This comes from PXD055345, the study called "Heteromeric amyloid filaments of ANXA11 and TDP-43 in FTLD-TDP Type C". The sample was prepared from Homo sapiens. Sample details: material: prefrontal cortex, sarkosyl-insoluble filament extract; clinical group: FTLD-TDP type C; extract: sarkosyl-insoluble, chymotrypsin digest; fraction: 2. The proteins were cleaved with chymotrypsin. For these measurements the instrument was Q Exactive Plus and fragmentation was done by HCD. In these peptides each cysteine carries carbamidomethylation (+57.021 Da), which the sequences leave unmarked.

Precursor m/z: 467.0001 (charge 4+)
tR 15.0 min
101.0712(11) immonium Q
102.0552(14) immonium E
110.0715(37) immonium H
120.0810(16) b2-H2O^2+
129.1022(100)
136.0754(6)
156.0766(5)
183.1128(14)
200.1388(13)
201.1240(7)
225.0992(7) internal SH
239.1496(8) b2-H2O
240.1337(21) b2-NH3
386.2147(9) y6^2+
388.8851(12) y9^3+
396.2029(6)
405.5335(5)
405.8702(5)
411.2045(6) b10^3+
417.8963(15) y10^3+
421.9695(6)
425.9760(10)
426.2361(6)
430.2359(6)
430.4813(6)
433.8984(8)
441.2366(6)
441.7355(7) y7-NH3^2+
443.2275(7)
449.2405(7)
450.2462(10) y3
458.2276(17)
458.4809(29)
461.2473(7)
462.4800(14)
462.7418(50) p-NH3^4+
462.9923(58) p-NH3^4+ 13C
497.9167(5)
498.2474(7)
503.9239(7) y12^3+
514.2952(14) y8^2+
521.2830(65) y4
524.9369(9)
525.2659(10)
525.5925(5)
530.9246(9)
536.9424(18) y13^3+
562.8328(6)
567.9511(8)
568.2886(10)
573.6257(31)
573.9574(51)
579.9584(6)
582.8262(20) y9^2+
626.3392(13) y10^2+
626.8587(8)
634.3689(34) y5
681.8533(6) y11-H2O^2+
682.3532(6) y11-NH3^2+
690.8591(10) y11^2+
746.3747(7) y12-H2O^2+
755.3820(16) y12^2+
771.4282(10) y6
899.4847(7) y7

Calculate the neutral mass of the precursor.
Result 1863.971 Da; calc: (m/z − 1.00728) × 4.

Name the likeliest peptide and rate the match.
{"KQVEESHKQHLARQF": "99%"}